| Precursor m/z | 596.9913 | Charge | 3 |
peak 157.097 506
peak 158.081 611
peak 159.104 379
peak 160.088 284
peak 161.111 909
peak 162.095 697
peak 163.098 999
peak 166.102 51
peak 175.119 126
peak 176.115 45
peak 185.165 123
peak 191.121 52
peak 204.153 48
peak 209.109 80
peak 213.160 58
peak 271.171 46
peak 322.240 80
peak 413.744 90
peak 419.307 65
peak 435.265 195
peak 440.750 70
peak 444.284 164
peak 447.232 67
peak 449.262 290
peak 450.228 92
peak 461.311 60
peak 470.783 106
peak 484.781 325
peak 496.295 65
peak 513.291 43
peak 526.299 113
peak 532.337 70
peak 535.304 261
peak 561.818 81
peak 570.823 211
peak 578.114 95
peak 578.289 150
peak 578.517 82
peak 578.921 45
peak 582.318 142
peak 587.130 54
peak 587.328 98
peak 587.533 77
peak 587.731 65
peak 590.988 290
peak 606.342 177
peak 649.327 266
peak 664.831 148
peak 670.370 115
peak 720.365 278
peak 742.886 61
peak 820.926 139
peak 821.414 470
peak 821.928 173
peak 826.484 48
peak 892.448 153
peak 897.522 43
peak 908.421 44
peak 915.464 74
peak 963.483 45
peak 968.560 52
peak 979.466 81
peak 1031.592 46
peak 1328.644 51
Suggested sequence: (+304.21)-RPPGNAATAAQTSSR
Probability: 99%
Mods: an iTRAQ 8-plex tag on the N-terminus | Precursor error: -1.4 ppm | Matched intensity: 37% | Bonds covered: 9 of 14 | Precursor neutral mass: 1787.952 Da | Residues whose order the peaks leave open: P2-N5, T12-S14
Peaks accounted for:
peak 157.097 506 ?
peak 158.081 611 ?
peak 159.104 379 ?
peak 160.088 284 ?
peak 161.111 909 ?
peak 162.095 697 ?
peak 163.098 999 ?
peak 166.102 51 ?
peak 175.119 126 y1
peak 176.115 45 ?
peak 185.165 123 ?
peak 191.121 52 ?
peak 204.153 48 ?
peak 209.109 80 ?
peak 213.160 58 ?
peak 271.171 46 b2-17(2+)
peak 322.240 80 ?
peak 413.744 90 b5(2+)
peak 419.307 65 ?
peak 435.265 195 ?
peak 440.750 70 b6-17(2+)
peak 444.284 164 ?
peak 447.232 67 ?
peak 449.262 290 b6(2+)
peak 450.228 92 y4
peak 461.311 60 b1
peak 470.783 106 ?
peak 484.781 325 b7(2+)
peak 496.295 65 ?
peak 513.291 43 ?
peak 526.299 113 b8-18(2+)
peak 532.337 70 ?
peak 535.304 261 b8(2+)
peak 561.818 81 b9-18(2+)
peak 570.823 211 b9(2+)
peak 578.114 95 ?
peak 578.289 150 y5
peak 578.517 82 ?
peak 578.921 45 ?
peak 582.318 142 ?
peak 587.130 54 ?
peak 587.328 98 ?
peak 587.533 77 ?
peak 587.731 65 ?
peak 590.988 290 parent-18(3+)
peak 606.342 177 b10(2+)
peak 649.327 266 y6
peak 664.831 148 y14(2+)
peak 670.370 115 b11(2+)
peak 720.365 278 y7
peak 742.886 61 ?
peak 820.926 139 ?
peak 821.414 470 y8
peak 821.928 173 ?
peak 826.484 48 b5
peak 892.448 153 y9
peak 897.522 43 b6
peak 908.421 44 ?
peak 915.464 74 ?
peak 963.483 45 y10
peak 968.560 52 b7
peak 979.466 81 ?
peak 1031.592 46 ?
peak 1328.644 51 y14

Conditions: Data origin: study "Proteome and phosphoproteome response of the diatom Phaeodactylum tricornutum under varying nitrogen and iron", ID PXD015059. Derived from Phaeodactylum tricornutum. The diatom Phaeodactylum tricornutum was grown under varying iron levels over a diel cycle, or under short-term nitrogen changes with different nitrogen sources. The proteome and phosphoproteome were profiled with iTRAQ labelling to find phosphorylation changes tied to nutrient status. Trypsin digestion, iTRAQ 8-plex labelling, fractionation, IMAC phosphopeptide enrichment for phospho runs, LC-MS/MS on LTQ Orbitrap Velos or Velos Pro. Sample details: material: cells. Peptides were produced with trypsin as the protease. Instrument | LTQ Orbitrap Velos.